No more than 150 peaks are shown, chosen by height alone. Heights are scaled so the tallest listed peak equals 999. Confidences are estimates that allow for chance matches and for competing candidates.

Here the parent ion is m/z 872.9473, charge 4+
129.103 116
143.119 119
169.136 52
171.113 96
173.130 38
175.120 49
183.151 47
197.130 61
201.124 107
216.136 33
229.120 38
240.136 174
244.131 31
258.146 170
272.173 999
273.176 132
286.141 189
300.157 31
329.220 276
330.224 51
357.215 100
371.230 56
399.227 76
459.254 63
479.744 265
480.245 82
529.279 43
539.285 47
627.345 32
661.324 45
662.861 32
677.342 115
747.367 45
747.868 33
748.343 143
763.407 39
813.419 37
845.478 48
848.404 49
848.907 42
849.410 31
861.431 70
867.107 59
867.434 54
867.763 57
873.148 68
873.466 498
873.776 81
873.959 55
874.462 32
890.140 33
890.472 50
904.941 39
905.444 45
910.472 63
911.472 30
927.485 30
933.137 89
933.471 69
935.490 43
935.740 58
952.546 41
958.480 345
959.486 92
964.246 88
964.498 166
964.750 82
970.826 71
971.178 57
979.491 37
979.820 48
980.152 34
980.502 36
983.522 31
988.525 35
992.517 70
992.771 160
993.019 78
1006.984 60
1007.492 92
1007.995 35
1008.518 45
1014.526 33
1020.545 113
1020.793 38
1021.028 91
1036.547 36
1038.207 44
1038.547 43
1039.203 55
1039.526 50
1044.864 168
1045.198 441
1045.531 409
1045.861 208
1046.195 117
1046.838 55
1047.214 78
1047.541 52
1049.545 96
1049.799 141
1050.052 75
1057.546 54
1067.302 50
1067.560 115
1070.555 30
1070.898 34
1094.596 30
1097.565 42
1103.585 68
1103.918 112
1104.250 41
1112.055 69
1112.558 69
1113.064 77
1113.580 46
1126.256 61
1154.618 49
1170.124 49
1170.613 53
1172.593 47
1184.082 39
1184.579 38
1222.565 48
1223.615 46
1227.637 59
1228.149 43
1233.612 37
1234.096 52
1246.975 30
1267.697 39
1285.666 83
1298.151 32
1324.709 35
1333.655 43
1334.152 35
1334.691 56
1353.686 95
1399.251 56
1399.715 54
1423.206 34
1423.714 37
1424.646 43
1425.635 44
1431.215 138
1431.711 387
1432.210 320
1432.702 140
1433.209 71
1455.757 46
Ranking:
  ISGVPVINDKNEPIGFISDGDIMSNIGYRDPR - highly likely, 90%
Modified residues: none; Formula: C152H242N42O50S; Explained intensity: 33%; Bonds covered: 13 of 31; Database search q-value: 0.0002; From protein: CBS domain protein (DEACI_0293, A0A8S0XUR8); Organism: Acididesulfobacillus acetoxydans; Neutral mass: 3487.760 Da; Order not fixed by the main ion series: I1-S2, P5-V6, I7-K10, N11-E12, P13-I14, G15-F16, S18-D19, G20-M23, S24-D30
Explained peaks: 173.130 a2 | 175.120 y1 | 201.124 b2 | 240.136 b3-H2O | 244.131 internal SGV | 258.146 b3 | 272.173 y2 | 273.176 y2 isotope | 329.220 a4 | 330.224 a4 isotope | 357.215 b4 | 539.285 y9++ | 747.367 y13++ | 747.868 y13++ isotope | 848.404 y15++ | 848.907 y15++ isotope | 849.410 y15++ 2nd isotope | 904.941 y16++ | 905.444 y16++ isotope | 979.491 y26+++ | 979.820 y26+++ isotope | 980.152 y26+++ 2nd isotope | 1006.984 y18++ | 1007.492 y18++ isotope | 1007.995 y18++ 2nd isotope | 1044.864 y28+++ | 1045.198 y28+++ isotope | 1045.531 y28+++ 2nd isotope | 1045.861 y28+++ 3rd isotope | 1112.055 y20++ | 1112.558 y20++ isotope | 1113.064 y20++ 2nd isotope | 1233.612 y22++ | 1298.151 b25-H2O++
Likely co-fragmented peptide: VADLIDANAEKLAMIETLDNGKPIRETTGIDVPLSSDHFR [z=5] - 171.113 b2 | 286.141 b3 | 399.227 b4 | 748.343 y6 | 861.431 y7 | 958.480 y8 | 1057.546 y9 | 1285.666 y11 | 1455.757 b14

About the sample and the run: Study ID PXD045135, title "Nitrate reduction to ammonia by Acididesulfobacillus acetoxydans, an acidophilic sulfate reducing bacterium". Sample: Acididesulfobacillus acetoxydans. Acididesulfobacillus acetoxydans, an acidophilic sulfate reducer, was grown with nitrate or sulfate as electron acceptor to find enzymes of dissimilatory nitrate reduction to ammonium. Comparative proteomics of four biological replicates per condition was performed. Experimental condition: strain: DSM 29876; material: cells; medium: anoxic basal medium with glycerol and yeast extract; time: mid-exponential phase; treatment: nitrate as electron acceptor (20 mM nitrate). The proteins had been digested by trypsin. Note that the data were acquired on Orbitrap Exploris 480 with HCD fragmentation.